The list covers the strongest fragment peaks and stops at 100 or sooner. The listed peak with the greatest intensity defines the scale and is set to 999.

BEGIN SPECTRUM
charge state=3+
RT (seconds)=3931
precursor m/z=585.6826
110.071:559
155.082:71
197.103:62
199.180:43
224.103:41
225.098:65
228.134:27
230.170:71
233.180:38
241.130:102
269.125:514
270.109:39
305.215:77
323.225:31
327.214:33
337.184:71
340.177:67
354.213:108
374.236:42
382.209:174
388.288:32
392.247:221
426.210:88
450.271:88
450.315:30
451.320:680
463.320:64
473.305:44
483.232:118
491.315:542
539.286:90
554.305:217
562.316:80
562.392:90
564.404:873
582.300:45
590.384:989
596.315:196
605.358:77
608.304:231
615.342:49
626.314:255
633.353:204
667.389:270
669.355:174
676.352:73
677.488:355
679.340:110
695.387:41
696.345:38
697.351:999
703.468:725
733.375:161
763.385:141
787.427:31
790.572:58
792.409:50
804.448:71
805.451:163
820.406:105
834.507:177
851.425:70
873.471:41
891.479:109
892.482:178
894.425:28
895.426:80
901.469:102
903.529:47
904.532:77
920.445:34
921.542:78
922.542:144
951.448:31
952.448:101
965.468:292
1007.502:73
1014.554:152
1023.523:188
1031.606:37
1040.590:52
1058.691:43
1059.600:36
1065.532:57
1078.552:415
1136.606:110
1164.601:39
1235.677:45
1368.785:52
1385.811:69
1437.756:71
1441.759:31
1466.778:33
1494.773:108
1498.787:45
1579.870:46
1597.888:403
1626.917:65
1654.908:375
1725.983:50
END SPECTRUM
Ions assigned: 269.125 is internal-PGN | 305.215 is cleaved tag | 382.209 is internal-PGNL | 392.247 is b1 | 451.320 is y1 | 539.286 is b2 | 562.316 is b3-CH4SO | 564.404 is y2 | 608.304 is b3-H2O | 626.314 is b3 | 633.353 is b4-CH4SO | 669.355 is a4 | 677.488 is y3 | 679.340 is b4-H2O | 697.351 is b4 | 787.427 is b6-CH4SO | 790.572 is y4 | 851.425 is b6 | 901.469 is b7-CH4SO | 965.468 is b7 | 1014.554 is b8-CH4SO | 1058.691 is y7 | 1078.552 is b8
Best hit: [+304.2071]-SM[+15.9949]SAPGNLLLK[+304.2071], 99%
PTMs: a TMTpro tag on the N-terminus, oxidation on M2 and a TMTpro tag on K11 | Formula: C65[13C]14H137N15[15N]4O22S | Intensity explained: 41% | Precursor neutral mass: 1754.026 Da

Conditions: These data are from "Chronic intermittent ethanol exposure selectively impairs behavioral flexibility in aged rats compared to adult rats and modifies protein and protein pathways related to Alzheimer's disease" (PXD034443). Taxonomy: Rattus norvegicus. Sample details: material: hippocampus; time: aged (70 weeks old at start); tmt mix: ethanol gavage and water gavage rats; fraction: 13. The protease here was trypsin. The mass spectrometer was Q Exactive HF.